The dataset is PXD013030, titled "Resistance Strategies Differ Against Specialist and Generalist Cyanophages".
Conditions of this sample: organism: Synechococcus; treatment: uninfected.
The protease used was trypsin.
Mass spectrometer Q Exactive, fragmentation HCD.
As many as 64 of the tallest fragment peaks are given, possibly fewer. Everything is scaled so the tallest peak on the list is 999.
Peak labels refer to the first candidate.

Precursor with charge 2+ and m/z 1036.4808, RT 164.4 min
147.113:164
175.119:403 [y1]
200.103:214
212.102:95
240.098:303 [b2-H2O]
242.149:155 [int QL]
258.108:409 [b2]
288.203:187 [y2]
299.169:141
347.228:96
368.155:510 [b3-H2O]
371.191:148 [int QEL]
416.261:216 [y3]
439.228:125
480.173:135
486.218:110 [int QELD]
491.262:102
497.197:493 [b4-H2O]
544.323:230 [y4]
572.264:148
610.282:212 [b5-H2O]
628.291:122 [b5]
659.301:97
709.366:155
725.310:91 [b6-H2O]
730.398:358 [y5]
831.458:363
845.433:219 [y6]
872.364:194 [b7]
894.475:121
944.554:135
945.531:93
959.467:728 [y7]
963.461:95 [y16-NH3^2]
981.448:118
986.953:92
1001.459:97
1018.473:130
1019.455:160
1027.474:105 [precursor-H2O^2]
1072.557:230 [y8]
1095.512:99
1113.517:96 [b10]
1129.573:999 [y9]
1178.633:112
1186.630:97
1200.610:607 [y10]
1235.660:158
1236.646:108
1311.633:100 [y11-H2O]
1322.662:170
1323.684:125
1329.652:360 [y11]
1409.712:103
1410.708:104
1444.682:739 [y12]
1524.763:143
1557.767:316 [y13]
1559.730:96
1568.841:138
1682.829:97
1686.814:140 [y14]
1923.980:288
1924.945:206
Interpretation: EQQELDEAGINDWQQLR
Probability: 90%
Mods: none
Theoretical neutral mass: 2070.9607 Da
Precursor mass error: -6.6 ppm
Neutral mass: 2070.947 Da